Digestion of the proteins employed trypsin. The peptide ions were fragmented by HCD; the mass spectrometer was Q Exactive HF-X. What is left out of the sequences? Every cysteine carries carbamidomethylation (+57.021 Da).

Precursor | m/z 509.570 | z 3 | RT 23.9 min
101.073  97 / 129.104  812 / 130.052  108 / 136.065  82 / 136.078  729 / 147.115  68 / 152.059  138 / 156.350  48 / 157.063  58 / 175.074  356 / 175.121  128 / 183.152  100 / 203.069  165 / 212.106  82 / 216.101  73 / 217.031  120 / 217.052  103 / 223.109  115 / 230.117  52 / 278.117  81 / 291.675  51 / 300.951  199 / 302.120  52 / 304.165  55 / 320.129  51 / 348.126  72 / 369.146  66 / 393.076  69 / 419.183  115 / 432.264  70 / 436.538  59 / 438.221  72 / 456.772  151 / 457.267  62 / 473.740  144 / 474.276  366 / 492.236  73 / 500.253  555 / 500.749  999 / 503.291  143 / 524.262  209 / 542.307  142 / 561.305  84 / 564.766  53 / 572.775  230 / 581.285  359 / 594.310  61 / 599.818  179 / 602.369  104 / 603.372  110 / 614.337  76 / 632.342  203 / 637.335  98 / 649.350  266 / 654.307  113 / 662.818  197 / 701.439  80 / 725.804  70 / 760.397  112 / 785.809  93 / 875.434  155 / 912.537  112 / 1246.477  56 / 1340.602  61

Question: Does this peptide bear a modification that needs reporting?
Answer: Modifications to report: none.

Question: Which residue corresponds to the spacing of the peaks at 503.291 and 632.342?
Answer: A gap of 129.051 fits glutamate (E), residue mass 129.043.

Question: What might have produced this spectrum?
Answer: DSYNTANEEAREK
Chance of being right: 99%

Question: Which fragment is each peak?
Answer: 129.104: y(1)-H2O; 136.078: imm(Y); 147.115: y(1); 175.074: a(2); 203.069: b(2); 348.126: b(3)-H2O; 432.264: y(3); 438.221: y(7)(2+); 473.740: y(8)(2+); 503.291: y(4); 524.262: y(9)(2+); 572.775: y(10)-NH3(2+); 581.285: y(10)(2+); 614.337: y(5)-H2O; 632.342: y(5); 654.307: y(11)-NH3(2+); 662.818: y(11)(2+); 875.434: y(7)

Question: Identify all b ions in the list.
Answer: b2.

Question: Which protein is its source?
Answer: Aldehyde-alcohol dehydrogenase (CKN69_12380, A0A2R8A1J6, Carnobacterium divergens), residues 695 to 707 (not unique: other genes encoding it, 1).